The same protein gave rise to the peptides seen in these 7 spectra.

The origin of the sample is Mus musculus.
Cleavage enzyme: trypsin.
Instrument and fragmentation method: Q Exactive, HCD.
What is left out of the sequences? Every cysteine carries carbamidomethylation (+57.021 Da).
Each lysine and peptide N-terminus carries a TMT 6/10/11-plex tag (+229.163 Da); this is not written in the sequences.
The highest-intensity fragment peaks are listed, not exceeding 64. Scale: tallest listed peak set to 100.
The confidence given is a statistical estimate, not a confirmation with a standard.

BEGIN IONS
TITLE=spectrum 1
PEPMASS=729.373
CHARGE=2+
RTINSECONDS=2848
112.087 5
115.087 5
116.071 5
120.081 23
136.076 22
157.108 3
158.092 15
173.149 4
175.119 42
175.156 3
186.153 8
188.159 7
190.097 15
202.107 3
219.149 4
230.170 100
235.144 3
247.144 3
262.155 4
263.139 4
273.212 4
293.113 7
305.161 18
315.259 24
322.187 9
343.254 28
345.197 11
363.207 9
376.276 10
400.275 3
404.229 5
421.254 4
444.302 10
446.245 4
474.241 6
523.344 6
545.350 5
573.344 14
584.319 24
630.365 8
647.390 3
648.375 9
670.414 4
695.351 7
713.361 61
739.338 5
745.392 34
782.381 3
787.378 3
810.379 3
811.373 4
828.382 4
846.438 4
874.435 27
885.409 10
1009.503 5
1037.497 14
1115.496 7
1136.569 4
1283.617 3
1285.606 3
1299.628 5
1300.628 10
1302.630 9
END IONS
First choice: LTEGN[Deamidated]EYVFR
How sure: 90%
Ion assignments: 112.087 (immonium R-17); 120.081 (immonium F); 136.076 (immonium Y); 157.108 (y1-18); 158.092 (y1-17); 175.119 (y1); 219.149 (internal VF-28); 230.170 (tag ion); 235.144 (internal YV-28); 247.144 (internal VF); 263.139 (internal YV); 293.113 (internal EY); 305.161 (y2-17); 315.259 (a1); 322.187 (y2); 343.254 (b1); 404.229 (y3-17); 421.254 (y3); 444.302 (b2); 545.350 (a3); 573.344 (b3); 584.319 (y4); 630.365 (b4); 695.351 (y5-18); 713.361 (y5); 745.392 (b5); 810.379 (y6-18); 828.382 (y6); 846.438 (a6); 874.435 (b6); 885.409 (y7); 1009.503 (a7); 1037.497 (b7); 1115.496 (y9); 1136.569 (b8)

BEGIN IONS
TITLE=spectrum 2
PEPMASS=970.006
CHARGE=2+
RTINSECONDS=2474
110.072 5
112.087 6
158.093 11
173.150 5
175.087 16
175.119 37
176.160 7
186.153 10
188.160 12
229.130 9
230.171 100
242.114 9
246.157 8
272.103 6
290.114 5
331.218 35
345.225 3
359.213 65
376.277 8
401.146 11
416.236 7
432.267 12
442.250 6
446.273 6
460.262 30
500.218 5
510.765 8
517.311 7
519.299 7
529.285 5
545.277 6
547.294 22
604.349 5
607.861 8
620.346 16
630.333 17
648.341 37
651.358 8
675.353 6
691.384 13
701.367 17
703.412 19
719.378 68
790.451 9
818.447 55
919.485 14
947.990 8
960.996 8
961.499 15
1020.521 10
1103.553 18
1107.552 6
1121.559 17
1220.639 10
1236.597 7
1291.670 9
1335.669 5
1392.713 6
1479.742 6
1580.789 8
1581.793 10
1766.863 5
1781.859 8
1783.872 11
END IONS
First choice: ETSTAVW[Oxidation]SEVSATVAR
How sure: 90%
Ion assignments: 112.087 (immonium R-17); 158.093 (y1-17); 175.119 (y1); 229.130 (y2-17); 230.171 (tag ion); 246.157 (y2); 272.103 (internal W[Oxidation]S-18); 290.114 (internal W[Oxidation]S); 331.218 (a1); 345.225 (y3); 359.213 (b1); 432.267 (a2); 442.250 (b2-18); 446.273 (y4); 460.262 (b2); 517.311 (y5); 519.299 (a3); 529.285 (b3-18); 547.294 (b3); 604.349 (y6); 620.346 (a4); 630.333 (b4-18); 648.341 (b4); 691.384 (a5); 701.367 (b5-18); 703.412 (y7); 719.378 (b5); 790.451 (a6); 818.447 (b6); 919.485 (y9); 960.996 (prec-18^2); 961.499 (prec-17^2); 1020.521 (b7); 1103.553 (y10-18); 1107.552 (b8); 1121.559 (y10); 1220.639 (y11); 1236.597 (b9); 1291.670 (y12); 1335.669 (b10); 1392.713 (y13); 1479.742 (y14); 1580.789 (y15); 1581.793 (y15 M+1)

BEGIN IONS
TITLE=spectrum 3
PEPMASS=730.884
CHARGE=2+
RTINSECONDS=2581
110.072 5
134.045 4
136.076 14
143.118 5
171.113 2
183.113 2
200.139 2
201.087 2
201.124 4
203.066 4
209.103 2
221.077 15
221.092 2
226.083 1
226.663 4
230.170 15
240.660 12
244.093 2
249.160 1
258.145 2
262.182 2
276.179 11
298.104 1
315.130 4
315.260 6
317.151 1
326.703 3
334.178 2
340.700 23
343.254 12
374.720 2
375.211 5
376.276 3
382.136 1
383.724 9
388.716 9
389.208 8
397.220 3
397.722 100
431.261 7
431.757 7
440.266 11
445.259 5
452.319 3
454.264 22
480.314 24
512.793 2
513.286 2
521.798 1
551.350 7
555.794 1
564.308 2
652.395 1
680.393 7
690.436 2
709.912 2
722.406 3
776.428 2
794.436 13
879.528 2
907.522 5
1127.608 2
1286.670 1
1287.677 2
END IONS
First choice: IHAENLYGISD
How sure: 99%
Ion assignments: 110.072 (immonium H); 134.045 (y1); 136.076 (immonium Y); 143.118 (internal GI-28); 171.113 (internal GI); 183.113 (internal IS-18); 201.087 (internal AE); 201.124 (internal IS); 203.066 (y2-18); 209.103 (internal HA); 221.077 (y2); 221.092 (internal YG); 226.083 (internal EN-18); 230.170 (tag ion); 244.093 (internal EN); 258.145 (internal GIS); 315.130 (internal AEN); 315.260 (a1); 334.178 (internal LYG); 343.254 (b1); 388.716 (b5-18^2); 389.208 (b5-17^2); 397.722 (b5^2); 445.259 (b6-18^2); 452.319 (a2); 454.264 (b6^2); 480.314 (b2); 551.350 (b3); 555.794 (b8-17^2); 564.308 (b8^2); 652.395 (a4); 680.393 (b4); 776.428 (b5-18); 794.436 (b5); 879.528 (a6); 907.522 (b6); 1127.608 (b8)

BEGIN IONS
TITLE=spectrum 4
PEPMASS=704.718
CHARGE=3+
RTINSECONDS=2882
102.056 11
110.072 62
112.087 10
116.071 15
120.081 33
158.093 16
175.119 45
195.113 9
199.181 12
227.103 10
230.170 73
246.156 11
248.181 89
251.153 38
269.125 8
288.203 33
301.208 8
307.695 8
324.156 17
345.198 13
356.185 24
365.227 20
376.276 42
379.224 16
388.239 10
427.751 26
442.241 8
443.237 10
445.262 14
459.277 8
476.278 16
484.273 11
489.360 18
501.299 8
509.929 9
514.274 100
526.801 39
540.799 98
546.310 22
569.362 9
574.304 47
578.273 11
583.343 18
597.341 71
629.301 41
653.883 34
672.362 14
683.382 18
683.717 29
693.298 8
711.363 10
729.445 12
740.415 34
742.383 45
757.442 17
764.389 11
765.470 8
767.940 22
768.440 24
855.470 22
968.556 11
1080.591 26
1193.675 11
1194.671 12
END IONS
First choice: DRLE[Methyl]PPELILDANM[Oxidation]AR
How sure: 90%
Ion assignments: 102.056 (immonium E); 112.087 (immonium R-17); 158.093 (y1-17); 175.119 (y1); 230.170 (tag ion); 246.156 (y2); 251.153 (b2^2); 307.695 (b3^2); 324.156 (internal PPE); 345.198 (b1); 379.224 (b4^2); 427.751 (b5^2); 443.237 (y4-64); 476.278 (b6^2); 484.273 (b2-17); 501.299 (b2); 514.274 (y5-64); 540.799 (b7^2); 578.273 (y5); 597.341 (b8^2); 629.301 (y6-64); 653.883 (b9^2); 683.382 (prec-64^3); 683.717 (prec-64^3 M+1); 693.298 (y6); 729.445 (a4); 740.415 (b4-17); 742.383 (y7-64); 757.442 (b4); 767.940 (b11^2); 768.440 (b11^2 M+1); 855.470 (y8-64); 968.556 (y9-64); 1080.591 (b7); 1193.675 (b8); 1194.671 (b8 M+1)

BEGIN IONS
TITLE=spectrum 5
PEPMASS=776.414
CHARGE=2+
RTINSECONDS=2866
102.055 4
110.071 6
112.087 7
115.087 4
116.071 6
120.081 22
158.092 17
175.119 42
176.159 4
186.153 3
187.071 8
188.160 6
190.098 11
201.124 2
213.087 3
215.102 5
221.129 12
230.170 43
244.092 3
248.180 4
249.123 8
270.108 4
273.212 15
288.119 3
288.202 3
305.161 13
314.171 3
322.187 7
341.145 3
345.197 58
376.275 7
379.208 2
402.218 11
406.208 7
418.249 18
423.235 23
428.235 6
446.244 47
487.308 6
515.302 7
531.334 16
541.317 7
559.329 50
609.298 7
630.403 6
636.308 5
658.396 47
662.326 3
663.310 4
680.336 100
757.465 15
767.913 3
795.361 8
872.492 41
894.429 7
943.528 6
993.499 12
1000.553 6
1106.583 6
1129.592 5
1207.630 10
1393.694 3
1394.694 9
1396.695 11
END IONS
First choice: DTIVVN[Deamidated]AGETFR
How sure: 99%
Ion assignments: 102.055 (immonium E); 112.087 (immonium R-17); 120.081 (immonium F); 158.092 (y1-17); 175.119 (y1); 187.071 (internal N[Deamidated]A); 215.102 (internal VN[Deamidated]); 221.129 (internal TF-28); 230.170 (tag ion); 244.092 (internal N[Deamidated]AG); 249.123 (internal TF); 270.108 (internal GET-18); 288.119 (internal GET); 305.161 (y2-17); 314.171 (internal VVN[Deamidated]); 322.187 (y2); 345.197 (b1); 406.208 (y3-17); 418.249 (a2); 423.235 (y3); 428.235 (b2-18); 446.244 (b2); 531.334 (a3); 541.317 (b3-18); 559.329 (b3); 609.298 (y5); 630.403 (a4); 658.396 (b4); 662.326 (y6-18); 663.310 (y6-17); 680.336 (y6); 757.465 (b5); 795.361 (y7); 872.492 (b6); 894.429 (y8); 943.528 (b7); 993.499 (y9); 1000.553 (b8); 1106.583 (y10); 1129.592 (b9); 1207.630 (y11)

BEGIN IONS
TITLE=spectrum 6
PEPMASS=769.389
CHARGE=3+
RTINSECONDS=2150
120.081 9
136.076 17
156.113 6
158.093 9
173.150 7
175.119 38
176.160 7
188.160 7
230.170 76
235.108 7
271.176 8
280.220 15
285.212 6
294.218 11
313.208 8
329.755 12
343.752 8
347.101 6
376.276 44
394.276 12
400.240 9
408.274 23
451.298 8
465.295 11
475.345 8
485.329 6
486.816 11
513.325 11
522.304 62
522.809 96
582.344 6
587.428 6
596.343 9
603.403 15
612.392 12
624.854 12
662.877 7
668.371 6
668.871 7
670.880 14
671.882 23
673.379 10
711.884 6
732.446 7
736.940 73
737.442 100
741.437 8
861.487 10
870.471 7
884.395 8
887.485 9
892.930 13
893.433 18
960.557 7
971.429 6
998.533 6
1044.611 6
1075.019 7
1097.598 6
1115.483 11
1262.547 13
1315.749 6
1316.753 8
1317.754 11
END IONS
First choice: KVENDFGSSSCDAYLR
How sure: 99%
Ion assignments: 120.081 (immonium F); 136.076 (immonium Y); 158.093 (y1-17); 175.119 (y1); 230.170 (tag ion); 271.176 (y2-17); 294.218 (b1^2); 343.752 (b2^2); 347.101 (internal CDA); 408.274 (b3^2); 465.295 (b4^2); 522.304 (y4); 522.809 (b5^2); 587.428 (b1); 596.343 (b6^2); 624.854 (b7^2); 668.371 (b8^2); 668.871 (b8^2 M+1); 711.884 (b9^2); 884.395 (y7); 892.930 (b12^2); 893.433 (b12^2 M+1); 971.429 (y8); 1044.611 (b5); 1115.483 (y10); 1262.547 (y11)

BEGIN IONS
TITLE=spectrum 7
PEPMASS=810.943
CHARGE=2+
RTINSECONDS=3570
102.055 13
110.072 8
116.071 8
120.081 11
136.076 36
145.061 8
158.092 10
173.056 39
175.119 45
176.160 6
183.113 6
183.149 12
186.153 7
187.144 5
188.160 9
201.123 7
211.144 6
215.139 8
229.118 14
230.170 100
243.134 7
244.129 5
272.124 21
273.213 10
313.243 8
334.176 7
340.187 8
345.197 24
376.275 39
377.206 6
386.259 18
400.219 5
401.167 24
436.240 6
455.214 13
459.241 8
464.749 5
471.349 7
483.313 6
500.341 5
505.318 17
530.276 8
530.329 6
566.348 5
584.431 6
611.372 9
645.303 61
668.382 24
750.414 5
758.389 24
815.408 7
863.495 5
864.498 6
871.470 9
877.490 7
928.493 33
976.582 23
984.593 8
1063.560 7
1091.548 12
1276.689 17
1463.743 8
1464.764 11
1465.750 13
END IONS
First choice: DGGADILGYILER
How sure: 99%
Ion assignments: 102.055 (immonium E); 136.076 (immonium Y); 158.092 (y1-17); 175.119 (y1); 230.170 (tag ion); 334.176 (internal LGY); 345.197 (b1); 400.219 (y3-17); 459.241 (b3); 530.276 (b4); 530.329 (y4); 645.303 (b5); 750.414 (y6); 758.389 (b6); 863.495 (y7); 871.470 (b7); 928.493 (b8); 976.582 (y8); 1063.560 (a9); 1091.548 (b9); 1276.689 (y12)

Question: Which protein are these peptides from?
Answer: Titin (Ttn, A2ASS6).